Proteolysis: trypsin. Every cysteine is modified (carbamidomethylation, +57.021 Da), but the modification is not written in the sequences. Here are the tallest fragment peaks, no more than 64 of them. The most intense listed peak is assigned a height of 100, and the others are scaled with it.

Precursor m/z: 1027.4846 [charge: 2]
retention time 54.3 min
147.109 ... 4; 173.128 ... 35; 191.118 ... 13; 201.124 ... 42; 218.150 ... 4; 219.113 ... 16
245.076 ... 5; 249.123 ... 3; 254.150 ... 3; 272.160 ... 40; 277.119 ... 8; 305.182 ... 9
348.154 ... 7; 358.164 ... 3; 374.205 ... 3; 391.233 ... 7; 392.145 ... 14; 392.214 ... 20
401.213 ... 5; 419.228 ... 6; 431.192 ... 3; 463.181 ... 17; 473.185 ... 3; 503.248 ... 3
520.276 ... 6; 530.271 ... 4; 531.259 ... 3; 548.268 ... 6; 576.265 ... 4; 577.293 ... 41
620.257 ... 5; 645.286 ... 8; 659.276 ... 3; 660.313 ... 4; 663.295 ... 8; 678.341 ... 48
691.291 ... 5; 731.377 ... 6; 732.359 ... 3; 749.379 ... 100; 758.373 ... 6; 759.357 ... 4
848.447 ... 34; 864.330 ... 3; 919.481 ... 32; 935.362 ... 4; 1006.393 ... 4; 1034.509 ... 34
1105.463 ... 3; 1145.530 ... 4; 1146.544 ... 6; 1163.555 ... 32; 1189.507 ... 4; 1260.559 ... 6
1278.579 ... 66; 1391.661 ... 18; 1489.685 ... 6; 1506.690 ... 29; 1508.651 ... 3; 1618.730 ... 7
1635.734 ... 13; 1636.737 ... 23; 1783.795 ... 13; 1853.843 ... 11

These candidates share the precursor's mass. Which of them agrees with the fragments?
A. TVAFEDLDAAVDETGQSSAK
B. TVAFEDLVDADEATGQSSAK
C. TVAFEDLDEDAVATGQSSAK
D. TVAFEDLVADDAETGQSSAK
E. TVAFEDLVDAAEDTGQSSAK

Candidate C: TVAFEDLDEDAVATGQSSAK. Matched b and y fragment ions: 17 for A, 17 for B, 21 for C, 16 for D and 16 for E.

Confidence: very strong, 99%
What each peak is: 218.150 -> y2 +AK | 305.182 -> y3 +S | 392.214 -> y4 +S | 520.276 -> y5 +Q | 577.293 -> y6 +G | 678.341 -> y7 +T | 749.379 -> y8 +A | 848.447 -> y9 +V | 919.481 -> y10 +A | 1034.509 -> y11 +D | 1163.555 -> y12 +E | 1278.579 -> y13 +D | 1391.661 -> y14 +L | 1506.690 -> y15 +D | 1635.734 -> y16 +E | 1853.843 -> y18 +AF | 201.124 -> b2 +TV | 272.160 -> b3 +A | 419.228 -> b4 +F | 548.268 -> b5 +E | 663.295 -> b6 +D | 374.205 -> y4-H2O | 503.248 -> y5-NH3 | 732.359 -> y8-NH3 | 1260.559 -> y13-H2O | 254.150 -> b3-H2O | 645.286 -> b6-H2O | 758.373 -> b7-H2O | 173.128 -> a2 | 391.233 -> a4 | 191.118 -> internal AF-CO | 219.113 -> internal AF | 245.076 -> internal ED | 249.123 -> internal FE-CO | 277.119 -> internal FE | 348.154 -> internal AFE | 392.145 -> internal FED | 463.181 -> internal AFED | 473.185 -> internal EDLD | 1636.737 -> y16 iso1